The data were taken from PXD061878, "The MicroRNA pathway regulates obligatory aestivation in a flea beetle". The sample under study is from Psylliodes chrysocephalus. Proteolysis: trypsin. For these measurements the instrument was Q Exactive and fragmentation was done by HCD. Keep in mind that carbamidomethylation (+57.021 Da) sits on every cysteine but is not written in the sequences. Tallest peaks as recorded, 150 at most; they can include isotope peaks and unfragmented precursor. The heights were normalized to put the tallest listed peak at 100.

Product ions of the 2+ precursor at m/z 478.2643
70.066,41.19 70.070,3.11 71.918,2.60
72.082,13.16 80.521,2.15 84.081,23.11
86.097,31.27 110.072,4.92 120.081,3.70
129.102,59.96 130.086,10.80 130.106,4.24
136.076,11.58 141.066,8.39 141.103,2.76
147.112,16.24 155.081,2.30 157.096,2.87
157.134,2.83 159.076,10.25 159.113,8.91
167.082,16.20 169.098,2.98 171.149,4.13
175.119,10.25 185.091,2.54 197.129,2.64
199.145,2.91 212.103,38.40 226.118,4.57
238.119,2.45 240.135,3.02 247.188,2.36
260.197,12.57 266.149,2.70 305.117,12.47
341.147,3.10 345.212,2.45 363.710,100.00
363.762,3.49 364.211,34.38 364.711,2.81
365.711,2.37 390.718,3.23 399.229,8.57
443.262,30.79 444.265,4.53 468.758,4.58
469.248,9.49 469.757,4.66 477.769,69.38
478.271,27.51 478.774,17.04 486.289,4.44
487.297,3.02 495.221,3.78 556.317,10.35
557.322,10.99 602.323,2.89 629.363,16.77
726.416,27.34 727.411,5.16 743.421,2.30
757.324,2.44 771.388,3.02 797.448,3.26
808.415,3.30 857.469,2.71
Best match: ASAPSVPQAK
Estimated confidence: fairly high
Modified residues: none; Formula: C41H70N12O14; Share of listed intensity explained: 61%; Bonds covered: 5 of 9; From protein: Microtubule-associated protein Jupiter (PSYICH_LOCUS10030, A0A9P0D407); Position in protein: 137-146; Precursor neutral mass: 954.514 Da; Order not shown by the fragments: A1-S2, S5-V6, P7-A9
Fragment matches: imm P (70.066) | imm V (72.082) | imm K-NH3 (84.081) | y1-H2O (129.102) | y1-NH3 (130.086) | y1-H2O 13C (130.106) | b2-H2O (141.066) | int. AP-CO (141.103) | y1 (147.112) | int. PS-CO (157.096) | b2 (159.076) | int. PS-H2O (167.082) | int. AP (169.098) | int. PS (185.091) | int. VP (197.129) | b3-H2O (212.103) | int. PQ (226.118) | y7^2 (363.710) | y7^2 13C (364.211) | y7^2 13C2 (364.711) | y8-NH3^2 (390.718) | y8^2 (399.229) | y4 (443.262) | y4 13C (444.265) | precursor-NH3^2 (469.757) | y6 (629.363) | y7 (726.416) | y8 (797.448)